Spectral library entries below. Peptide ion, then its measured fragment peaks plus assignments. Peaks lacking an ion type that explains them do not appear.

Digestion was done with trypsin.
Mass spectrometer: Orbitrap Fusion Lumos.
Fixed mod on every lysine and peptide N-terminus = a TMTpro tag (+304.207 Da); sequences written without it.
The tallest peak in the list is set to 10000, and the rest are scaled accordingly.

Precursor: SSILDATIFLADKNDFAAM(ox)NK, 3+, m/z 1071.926
- mass 305.214 | abundance 3251 | assignment whole tag
- mass 392.245 | abundance 4219 | assignment b1
- mass 451.318 | abundance 6595 | assignment y1
- mass 564.365 | abundance 6198 | assignment a3
- mass 565.360 | abundance 3604 | assignment y2
- mass 592.361 | abundance 8580 | assignment b3
- mass 648.399 | abundance 5073 | assignment y3-CH4SO
- mass 705.445 | abundance 7412 | assignment b4
- mass 719.436 | abundance 3736 | assignment y4-CH4SO
- mass 783.430 | abundance 3946 | assignment y4
- mass 799.963 | abundance 3323 | assignment y9-CH4SO(2+)
- mass 820.469 | abundance 7335 | assignment b5
- mass 831.951 | abundance 5509 | assignment y9(2+)
- mass 891.513 | abundance 6865 | assignment b6
- mass 992.555 | abundance 10000 | assignment b7
- mass 1252.701 | abundance 5941 | assignment b9
Probability: 0.99

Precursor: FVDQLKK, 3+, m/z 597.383
- mass 305.214 | abundance 6500 | assignment whole tag
- mass 424.287 | abundance 844 | assignment a1
- mass 451.319 | abundance 10000 | assignment y1
- mass 452.283 | abundance 5166 | assignment b1
- mass 562.886 | abundance 2556 | assignment y4(2+)
- mass 620.402 | abundance 1629 | assignment y5(2+)
- mass 666.377 | abundance 5176 | assignment b3
- mass 669.931 | abundance 1563 | assignment y6(2+)
- mass 794.435 | abundance 2044 | assignment b4
- mass 907.522 | abundance 2534 | assignment b5
- mass 1239.794 | abundance 903 | assignment y5
Probability: 0.99